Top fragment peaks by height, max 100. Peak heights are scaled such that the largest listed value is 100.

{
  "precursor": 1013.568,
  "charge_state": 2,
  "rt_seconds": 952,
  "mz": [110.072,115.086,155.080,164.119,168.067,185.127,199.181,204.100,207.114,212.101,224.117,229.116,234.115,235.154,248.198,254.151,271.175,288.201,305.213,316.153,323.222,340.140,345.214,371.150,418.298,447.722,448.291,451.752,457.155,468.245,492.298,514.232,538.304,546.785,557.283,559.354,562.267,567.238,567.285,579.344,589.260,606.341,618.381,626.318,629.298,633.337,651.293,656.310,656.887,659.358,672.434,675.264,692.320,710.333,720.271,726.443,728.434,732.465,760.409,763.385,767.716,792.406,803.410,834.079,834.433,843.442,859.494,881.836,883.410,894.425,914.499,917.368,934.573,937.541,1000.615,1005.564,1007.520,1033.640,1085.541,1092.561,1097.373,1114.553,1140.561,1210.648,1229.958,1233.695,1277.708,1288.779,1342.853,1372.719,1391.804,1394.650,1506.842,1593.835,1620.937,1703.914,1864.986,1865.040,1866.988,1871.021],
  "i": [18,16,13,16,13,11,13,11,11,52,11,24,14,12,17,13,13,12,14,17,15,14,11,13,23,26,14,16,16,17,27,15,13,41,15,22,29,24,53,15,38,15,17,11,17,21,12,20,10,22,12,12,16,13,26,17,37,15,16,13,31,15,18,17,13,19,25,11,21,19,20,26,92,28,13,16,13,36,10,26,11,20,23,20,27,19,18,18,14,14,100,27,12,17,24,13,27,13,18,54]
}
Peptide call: [TMTpro]-TNDQMVVVYLASLIR
Confidence in the match: confident
Chemical formula: C84[13C]7H153N21[15N]2O26S
Calculated mass: 2025.1253 Da
Intensity explained: 18%
Cleavages seen: 9 of 14
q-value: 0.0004
Source protein: 26S proteasome non-ATPase regulatory subunit 7 (PSMD7, P51665)
Neutral mass: 2025.121 Da
Residues whose order the peaks leave open: T1-N2, V8-Y9, A11-L13, I14-R15
Interpreted peaks: y2-NH3 at 271.175; y2 at 288.201; cleaved tag at 305.213; y5 at 559.354; y6 at 672.434; b4 at 763.385; b5 at 894.425; y8 at 934.573; y9 at 1033.640; b7 at 1092.561; y12 at 1391.804; y13 at 1506.842

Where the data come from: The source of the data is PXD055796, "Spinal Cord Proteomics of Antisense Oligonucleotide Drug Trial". Organism(s): Homo sapiens. Recorded for this sample: run type: fraction series; material: spinal cord tissue; extract: high-pH reversed-phase peptide fraction; fraction: 28. Protease used: trypsin. The spectra come from Orbitrap Astral, and fragmentation was by HCD.